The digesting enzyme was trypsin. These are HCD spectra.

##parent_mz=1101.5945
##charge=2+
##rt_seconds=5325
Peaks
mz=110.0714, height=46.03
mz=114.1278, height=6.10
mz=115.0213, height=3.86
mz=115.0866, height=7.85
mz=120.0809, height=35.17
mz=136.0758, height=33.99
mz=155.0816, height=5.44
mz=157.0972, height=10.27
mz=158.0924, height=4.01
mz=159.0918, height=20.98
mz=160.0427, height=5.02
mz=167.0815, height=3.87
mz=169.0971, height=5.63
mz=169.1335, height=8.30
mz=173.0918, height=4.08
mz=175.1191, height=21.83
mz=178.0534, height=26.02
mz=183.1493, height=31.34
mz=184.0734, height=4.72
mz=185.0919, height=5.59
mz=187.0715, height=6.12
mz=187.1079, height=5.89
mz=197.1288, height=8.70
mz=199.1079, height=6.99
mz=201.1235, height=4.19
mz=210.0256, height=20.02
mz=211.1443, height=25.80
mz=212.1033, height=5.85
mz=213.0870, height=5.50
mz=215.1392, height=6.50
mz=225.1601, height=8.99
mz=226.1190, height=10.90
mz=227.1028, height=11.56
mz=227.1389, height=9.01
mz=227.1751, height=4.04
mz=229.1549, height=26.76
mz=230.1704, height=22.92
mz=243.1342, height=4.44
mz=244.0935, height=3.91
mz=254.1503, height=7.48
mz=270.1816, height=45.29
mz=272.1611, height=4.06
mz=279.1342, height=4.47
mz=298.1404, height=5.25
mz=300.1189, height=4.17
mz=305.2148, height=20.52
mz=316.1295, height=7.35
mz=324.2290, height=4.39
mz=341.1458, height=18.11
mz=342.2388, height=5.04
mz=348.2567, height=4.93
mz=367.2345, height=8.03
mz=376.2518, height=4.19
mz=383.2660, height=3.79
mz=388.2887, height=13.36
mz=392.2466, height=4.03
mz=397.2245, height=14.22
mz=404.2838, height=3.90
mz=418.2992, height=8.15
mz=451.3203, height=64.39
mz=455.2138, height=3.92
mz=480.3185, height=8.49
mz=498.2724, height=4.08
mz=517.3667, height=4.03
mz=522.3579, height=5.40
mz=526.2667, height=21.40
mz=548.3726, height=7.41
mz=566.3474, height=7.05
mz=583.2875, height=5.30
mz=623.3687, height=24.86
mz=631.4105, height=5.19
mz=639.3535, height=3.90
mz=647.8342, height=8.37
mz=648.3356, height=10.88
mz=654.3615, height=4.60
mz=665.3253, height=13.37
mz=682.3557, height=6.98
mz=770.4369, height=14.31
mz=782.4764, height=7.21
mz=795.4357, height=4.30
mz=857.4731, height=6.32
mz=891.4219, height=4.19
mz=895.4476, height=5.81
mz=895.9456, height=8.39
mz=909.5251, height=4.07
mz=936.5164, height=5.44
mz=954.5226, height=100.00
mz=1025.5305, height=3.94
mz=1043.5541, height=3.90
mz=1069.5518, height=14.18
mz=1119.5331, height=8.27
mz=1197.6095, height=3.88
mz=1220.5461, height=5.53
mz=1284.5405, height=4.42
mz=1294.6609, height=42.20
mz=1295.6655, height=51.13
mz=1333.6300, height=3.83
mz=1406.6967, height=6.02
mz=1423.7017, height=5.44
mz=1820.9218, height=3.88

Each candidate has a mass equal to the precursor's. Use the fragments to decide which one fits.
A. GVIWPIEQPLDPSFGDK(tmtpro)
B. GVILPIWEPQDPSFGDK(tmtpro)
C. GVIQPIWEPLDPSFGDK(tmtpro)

GVILPIWEPQDPSFGDK(tmtpro), choice B. Matched b and y ion counts: 10 for A, 15 for B and 9 for C.

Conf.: confident
Peak annotations: 120.08 (imm F), 157.10 (b2), 159.09 (imm W), 270.18 (b3), 300.12 (internal DPS), 305.21 (intact tag), 324.23 (internal ILP), 341.15 (internal PQD), 383.27 (b4), 397.22 (internal PIW), 451.32 (y1), 480.32 (b5), 526.27 (internal PIWE), 566.35 (y2), 623.37 (y3), 647.83 (y9^2+), 648.34 (y9^2+ M+1), 770.44 (y4), 857.47 (y5), 936.52 (y6-18), 954.52 (y6), 1069.55 (y7), 1197.61 (y8), 1294.66 (y9), 1295.67 (y9 M+1), 1423.70 (y10)